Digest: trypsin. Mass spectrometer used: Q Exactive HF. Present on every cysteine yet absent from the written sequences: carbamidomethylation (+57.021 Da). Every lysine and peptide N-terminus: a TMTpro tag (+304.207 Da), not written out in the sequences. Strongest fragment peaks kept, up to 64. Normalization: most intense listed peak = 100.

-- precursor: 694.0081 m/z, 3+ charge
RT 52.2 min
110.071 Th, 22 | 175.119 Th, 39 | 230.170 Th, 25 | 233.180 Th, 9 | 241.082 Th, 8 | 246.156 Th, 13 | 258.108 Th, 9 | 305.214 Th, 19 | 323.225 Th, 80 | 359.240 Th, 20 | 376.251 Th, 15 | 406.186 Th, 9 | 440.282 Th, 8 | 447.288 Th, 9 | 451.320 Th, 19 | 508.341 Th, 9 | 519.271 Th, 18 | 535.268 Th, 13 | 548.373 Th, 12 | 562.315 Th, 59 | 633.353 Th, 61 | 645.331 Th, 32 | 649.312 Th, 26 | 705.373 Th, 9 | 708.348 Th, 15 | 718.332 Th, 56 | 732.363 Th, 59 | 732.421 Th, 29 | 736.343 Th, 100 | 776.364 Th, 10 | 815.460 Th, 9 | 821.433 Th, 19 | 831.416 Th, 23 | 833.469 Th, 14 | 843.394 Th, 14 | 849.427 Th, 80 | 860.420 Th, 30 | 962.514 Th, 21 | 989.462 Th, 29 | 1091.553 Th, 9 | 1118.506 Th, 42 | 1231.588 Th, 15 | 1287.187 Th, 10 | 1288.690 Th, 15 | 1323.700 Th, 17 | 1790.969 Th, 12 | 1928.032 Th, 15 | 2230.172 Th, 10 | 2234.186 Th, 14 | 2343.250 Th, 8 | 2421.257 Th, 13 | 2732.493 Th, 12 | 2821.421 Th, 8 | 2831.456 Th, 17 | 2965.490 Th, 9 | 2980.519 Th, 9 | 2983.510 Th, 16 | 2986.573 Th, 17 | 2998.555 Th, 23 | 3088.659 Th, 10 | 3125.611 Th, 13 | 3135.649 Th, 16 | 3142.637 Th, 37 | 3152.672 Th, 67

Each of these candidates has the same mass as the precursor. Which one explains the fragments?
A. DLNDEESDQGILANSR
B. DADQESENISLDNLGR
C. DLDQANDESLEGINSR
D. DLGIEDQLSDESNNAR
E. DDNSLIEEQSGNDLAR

E (DDNSLIEEQSGNDLAR). Compare the matched b and y ions: 1 for A, 1 for B, 1 for C, 2 for D and 15 for E.

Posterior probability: 0.99
Peak identities: 175.119 = y1+ +R, 246.156 = y2+ +A, 359.240 = y3+ +L, 645.331 = y6+ +GND, 732.363 = y7+ +S, 860.420 = y8+ +Q, 989.462 = y9+ +E, 1118.506 = y10+ +E, 1231.588 = y11+ +I, 535.268 = b2+ +DD, 649.312 = b3+ +N, 736.343 = b4+ +S, 849.427 = b5+ +L, 962.514 = b6+ +I, 1091.553 = b7+ +E, 843.394 = y8-NH3+, 718.332 = b4-H2O+, 831.416 = b5-H2O+, 708.348 = a4+, 821.433 = a5+, 258.108 = int. EQ, 305.214 = whole tag